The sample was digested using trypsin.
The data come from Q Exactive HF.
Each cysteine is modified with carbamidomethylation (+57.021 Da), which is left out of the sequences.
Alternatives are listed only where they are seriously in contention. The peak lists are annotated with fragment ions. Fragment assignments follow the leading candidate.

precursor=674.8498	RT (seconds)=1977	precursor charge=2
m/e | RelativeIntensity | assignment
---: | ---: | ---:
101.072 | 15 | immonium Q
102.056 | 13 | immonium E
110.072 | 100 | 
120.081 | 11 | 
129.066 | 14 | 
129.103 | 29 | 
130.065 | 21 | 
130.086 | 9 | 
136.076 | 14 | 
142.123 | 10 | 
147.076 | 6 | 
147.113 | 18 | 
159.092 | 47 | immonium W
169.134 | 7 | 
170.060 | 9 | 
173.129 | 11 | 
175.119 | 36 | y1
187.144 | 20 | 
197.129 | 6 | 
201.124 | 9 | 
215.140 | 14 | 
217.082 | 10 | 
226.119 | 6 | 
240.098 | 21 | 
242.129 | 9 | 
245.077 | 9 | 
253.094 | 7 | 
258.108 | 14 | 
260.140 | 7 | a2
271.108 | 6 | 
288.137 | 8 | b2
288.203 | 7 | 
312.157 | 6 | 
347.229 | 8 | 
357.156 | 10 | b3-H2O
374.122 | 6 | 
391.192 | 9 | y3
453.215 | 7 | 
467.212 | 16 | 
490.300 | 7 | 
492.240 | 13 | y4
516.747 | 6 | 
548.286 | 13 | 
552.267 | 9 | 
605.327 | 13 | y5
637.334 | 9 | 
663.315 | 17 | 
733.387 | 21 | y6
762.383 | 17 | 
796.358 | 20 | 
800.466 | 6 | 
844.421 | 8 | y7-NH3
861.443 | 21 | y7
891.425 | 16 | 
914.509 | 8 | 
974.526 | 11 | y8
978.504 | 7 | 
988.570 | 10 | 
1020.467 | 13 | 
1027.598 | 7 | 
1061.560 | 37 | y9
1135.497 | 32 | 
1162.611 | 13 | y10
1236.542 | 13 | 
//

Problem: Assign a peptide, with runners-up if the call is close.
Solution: WTSLQQLTSER
Chance of being right: 99%
Alternative assignments: none in contention